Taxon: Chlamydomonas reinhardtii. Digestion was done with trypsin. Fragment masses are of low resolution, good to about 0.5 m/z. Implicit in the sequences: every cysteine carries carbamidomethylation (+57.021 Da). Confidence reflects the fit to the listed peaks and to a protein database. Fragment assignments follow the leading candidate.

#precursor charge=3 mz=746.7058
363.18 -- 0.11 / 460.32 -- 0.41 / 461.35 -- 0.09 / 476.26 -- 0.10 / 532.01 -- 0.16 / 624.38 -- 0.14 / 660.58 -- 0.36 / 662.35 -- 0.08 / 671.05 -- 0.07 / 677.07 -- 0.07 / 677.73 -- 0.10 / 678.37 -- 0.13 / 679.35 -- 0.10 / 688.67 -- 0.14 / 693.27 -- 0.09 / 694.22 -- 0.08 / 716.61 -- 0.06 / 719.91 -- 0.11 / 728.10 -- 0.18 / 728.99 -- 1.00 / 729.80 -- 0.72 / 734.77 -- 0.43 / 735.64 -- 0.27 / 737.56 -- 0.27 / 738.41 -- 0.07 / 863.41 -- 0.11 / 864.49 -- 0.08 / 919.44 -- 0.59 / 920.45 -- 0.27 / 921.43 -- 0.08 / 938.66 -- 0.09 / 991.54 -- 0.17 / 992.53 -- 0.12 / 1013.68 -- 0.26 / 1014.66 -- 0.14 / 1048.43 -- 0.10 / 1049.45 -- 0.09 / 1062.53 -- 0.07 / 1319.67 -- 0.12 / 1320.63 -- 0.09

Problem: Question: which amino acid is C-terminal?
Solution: R = arginine.

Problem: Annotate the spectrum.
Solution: y3 = 363.18, y7(2+) = 460.32, y4 = 476.26, b10(2+) = 532.01, y10(2+) = 624.38, b12(2+) = 660.58, y5 = 662.35, y11(2+) = 688.67, b8 = 863.41, b8 M+1 = 864.49, y7 = 919.44, y7 M+1 = 920.45, b16(2+) = 938.66, b9 = 991.54, b9 M+1 = 992.53, y17(2+) = 1013.68, y8 = 1048.43, b10 = 1062.53, b12 = 1319.67, b12 M+1 = 1320.63

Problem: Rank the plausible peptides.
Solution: IVFGDFALQAQEPCWITSR, near certain, 99%